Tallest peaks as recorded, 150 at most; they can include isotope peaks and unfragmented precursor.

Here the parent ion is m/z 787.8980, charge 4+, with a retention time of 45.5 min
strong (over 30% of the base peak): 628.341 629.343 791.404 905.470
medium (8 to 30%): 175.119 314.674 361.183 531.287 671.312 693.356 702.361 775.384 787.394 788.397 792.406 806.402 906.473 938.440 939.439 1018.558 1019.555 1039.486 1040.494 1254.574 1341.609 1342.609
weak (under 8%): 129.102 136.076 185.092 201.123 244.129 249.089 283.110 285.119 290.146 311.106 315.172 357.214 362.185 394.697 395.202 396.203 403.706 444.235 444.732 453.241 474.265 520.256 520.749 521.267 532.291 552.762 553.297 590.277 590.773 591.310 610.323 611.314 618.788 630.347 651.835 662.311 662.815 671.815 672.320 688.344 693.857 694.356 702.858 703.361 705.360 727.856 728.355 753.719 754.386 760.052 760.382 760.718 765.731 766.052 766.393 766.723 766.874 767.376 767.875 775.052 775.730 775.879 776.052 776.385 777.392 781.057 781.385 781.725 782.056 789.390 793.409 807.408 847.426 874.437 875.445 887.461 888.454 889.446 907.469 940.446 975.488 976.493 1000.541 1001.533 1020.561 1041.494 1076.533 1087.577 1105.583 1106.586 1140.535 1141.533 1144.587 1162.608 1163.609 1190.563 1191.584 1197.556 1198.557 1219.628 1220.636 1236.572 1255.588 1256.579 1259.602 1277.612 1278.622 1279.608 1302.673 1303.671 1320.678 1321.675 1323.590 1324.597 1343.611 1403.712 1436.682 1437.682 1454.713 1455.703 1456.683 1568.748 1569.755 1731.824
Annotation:
- 175.119: y1
- 1236.572: y12
- 618.788: y12^2
- 1323.590: y13
- 662.311: y13^2
- 1436.682: y14
- 767.376: y15^2
- 1302.673: y25^2
- 201.123: b2
- 847.426: b17-NH3^2
- 787.394: precursor^4
- 662.815: y13^2 M+1
- 767.875: y15^2 M+1
- 1324.597: y13 M+1
- 1437.682: y14 M+1
Call: SLIGN(deam)GQSPALPRPHSPLSAHAGNSPQDSPR via the M+2 peak
Chance of being right: 0.55
Precursor neutral mass: 3147.563 Da (M+2 peak)

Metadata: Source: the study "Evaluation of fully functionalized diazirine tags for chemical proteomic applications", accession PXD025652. The analysed material came from Homo sapiens. Protease: trypsin. Spectra were recorded on Orbitrap Fusion Lumos using HCD fragmentation.